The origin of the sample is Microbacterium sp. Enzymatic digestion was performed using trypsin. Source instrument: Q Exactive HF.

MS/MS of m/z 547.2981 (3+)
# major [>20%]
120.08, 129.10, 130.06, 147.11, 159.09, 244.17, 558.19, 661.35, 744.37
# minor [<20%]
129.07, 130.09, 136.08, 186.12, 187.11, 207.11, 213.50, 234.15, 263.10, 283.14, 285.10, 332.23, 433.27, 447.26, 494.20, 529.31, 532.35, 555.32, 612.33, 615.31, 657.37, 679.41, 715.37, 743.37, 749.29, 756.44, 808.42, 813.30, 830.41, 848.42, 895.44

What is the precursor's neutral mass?
(m/z − 1.00728) × 3 = 1638.872 Da.

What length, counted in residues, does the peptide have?
16 amino acid residues.

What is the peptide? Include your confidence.
KGPFVQVSGQGPVDPK [very high, 99%]

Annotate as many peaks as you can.
147.11 is y1, 244.17 is y2, 555.32 is y5, 612.33 is y6, 186.12 is b2, 529.31 is b5, 657.37 is b6, 756.44 is b7, 129.10 is y1-H2O, 130.09 is y1-NH3, 207.11 is b4-NH3²⁺, 283.14 is internal QGP, 120.08 is imm. F
Looks chimeric with: HM(+15.99)GTDWSFDVDGKK, charge 3, m/z 546.91; its peaks: 285.10 is b2, 332.23 is y3, 447.26 is y4, 558.19 is b5, 661.35 is y6, 808.42 is y7